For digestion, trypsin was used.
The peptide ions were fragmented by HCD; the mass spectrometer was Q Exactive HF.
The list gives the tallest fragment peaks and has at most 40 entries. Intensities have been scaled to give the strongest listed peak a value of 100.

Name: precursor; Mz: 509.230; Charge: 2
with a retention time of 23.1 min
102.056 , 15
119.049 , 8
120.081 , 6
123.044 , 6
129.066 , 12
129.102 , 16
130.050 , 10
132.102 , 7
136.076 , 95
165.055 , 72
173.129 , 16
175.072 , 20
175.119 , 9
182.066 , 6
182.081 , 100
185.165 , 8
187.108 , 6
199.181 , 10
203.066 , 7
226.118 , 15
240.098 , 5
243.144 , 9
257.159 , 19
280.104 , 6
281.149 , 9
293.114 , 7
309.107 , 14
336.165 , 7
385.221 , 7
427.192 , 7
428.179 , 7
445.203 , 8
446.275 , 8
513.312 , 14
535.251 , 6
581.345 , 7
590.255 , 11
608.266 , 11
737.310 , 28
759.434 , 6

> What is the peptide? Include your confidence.
DSNKYEVY (confident)

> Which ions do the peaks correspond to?
y1 182.081; y2 281.149; b2 203.066; b4 445.203; b5 608.266; b6 737.310; b4-H2O 427.192; b4-NH3 428.179; b5-H2O 590.255; a2 175.072; int(NK) 243.144; int(YE) 293.114; int(NKYE) 535.251; immonium E 102.056; immonium Y 136.076

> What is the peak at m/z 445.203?
mz=445.203; ion=b4; description=the first 4 residues (DSNK), charge 1+

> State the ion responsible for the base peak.
That's y1 at m/z 182.081, in other words the last residue (Y), charge 1+.

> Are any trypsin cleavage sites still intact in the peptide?
Missed cleavages: 1; C-terminal to K4.